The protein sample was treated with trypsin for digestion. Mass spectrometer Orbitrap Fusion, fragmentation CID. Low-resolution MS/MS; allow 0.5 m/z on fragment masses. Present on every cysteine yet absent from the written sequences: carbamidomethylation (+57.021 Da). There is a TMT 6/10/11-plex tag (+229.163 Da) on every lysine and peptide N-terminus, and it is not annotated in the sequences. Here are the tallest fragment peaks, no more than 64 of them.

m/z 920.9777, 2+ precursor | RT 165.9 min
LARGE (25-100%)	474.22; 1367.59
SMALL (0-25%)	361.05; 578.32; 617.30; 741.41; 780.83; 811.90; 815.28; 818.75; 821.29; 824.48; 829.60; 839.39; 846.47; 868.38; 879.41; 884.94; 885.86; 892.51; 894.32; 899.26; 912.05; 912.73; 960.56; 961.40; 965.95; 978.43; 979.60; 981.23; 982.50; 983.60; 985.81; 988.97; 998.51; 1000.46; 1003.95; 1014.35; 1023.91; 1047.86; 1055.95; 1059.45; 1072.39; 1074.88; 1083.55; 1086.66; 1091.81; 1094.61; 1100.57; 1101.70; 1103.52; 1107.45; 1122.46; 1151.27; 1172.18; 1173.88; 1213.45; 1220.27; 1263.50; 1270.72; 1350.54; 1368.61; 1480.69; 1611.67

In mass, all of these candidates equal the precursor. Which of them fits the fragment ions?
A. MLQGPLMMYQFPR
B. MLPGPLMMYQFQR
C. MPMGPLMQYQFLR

B
Series b and y, matched ions: 5 for A, 11 for B and 3 for C.

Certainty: 99%
Interpreted peaks: 361.05 = b1 | 474.22 = b2 | 578.32 = y4 | 912.05 = p-H2O^2+ | 1083.55 = b8-NH3 | 1100.57 = b8 | 1213.45 = y9 | 1263.50 = b9 | 1270.72 = y10 | 1350.54 = y11-NH3 | 1367.59 = y11 | 1368.61 = y11 isotope | 1480.69 = y12